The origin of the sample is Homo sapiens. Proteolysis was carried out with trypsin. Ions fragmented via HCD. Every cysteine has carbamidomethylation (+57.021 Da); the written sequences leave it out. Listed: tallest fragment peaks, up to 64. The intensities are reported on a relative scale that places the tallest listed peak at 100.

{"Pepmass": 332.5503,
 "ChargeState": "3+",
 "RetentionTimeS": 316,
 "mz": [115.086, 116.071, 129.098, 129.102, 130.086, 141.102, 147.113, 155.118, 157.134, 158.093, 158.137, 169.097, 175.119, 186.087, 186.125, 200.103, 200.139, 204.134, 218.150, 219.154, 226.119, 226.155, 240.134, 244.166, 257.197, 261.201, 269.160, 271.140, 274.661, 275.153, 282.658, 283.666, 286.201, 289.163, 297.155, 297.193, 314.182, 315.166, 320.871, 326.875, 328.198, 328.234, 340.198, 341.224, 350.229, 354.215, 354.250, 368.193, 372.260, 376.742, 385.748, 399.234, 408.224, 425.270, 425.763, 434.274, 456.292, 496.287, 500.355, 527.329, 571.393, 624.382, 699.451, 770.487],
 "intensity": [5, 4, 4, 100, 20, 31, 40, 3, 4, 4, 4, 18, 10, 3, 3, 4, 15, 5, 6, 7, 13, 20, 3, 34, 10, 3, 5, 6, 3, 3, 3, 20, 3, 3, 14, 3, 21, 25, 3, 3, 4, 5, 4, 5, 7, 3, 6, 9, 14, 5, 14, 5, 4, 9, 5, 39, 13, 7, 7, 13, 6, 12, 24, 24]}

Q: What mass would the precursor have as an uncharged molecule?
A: 994.629 Da, where the mass equals 3 times (m/z − 1.00728).

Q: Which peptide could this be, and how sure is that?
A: KPAGAAKKPK
Estimated probability: 99%
Close rivals: none in contention

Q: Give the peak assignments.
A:
y1-H2O	129.102
y1-NH3	130.086
y1	147.113
b4-NH3^2	169.097
AGA internal	200.103
AK internal	200.139
PAG internal	226.119
b2	226.155
b6-NH3^2	240.134
y2	244.166
KK internal	257.197
AGAA internal	271.140
y5^2	286.201
PAGA internal	297.155
b3	297.193
precursor-NH3^3	326.875
GAAK internal	328.198
AKK internal	328.234
y7^2	350.229
b4	354.215
y3-H2O	354.250
PAGAA internal	368.193
y3	372.260
b8^2	376.742
y8^2	385.748
b5-NH3	408.224
b9^2	425.270
y9-NH3^2	425.763
y9^2	434.274
b6	496.287
y4	500.355
y5	571.393
b7	624.382
y7	699.451
y8	770.487

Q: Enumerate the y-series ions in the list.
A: y1, y2, y3, y4, y5, y7, y8 and y9.

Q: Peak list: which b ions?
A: b2, b3, b4, b6, b7, b8 and b9.

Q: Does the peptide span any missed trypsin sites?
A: Yes: after K7 (1 in all).